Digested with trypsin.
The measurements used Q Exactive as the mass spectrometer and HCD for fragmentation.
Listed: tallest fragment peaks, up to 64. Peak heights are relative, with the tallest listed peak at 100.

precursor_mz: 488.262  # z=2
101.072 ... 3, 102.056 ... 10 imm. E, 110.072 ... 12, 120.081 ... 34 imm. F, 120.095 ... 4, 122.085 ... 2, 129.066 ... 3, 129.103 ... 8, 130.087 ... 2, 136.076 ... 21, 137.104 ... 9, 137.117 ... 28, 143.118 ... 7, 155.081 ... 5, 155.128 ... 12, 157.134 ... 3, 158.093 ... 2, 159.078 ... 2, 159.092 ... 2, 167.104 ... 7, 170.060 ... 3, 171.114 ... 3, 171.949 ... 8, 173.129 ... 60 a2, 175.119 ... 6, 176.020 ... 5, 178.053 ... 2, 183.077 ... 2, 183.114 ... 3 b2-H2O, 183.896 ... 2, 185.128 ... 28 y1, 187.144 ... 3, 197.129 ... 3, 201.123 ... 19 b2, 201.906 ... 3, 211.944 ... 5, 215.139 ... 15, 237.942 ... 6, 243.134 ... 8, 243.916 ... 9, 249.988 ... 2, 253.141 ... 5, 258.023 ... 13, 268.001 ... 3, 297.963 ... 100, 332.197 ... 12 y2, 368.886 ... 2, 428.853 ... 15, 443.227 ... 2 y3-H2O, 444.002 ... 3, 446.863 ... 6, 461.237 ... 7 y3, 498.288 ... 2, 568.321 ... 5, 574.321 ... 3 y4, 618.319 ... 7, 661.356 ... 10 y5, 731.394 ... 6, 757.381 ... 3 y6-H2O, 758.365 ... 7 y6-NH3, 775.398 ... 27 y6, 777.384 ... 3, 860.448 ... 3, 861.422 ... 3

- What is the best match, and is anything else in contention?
  SLNSIEFR[+10.0083] [0.99]

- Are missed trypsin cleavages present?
  Missed sites: 0.

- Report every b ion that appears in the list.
  b2.

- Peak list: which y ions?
  y1, y2, y3, y4, y5 and y6.

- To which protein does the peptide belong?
  DNA-dependent protein kinase catalytic subunit (PRKDC, P78527, Homo sapiens), residues 72 to 79.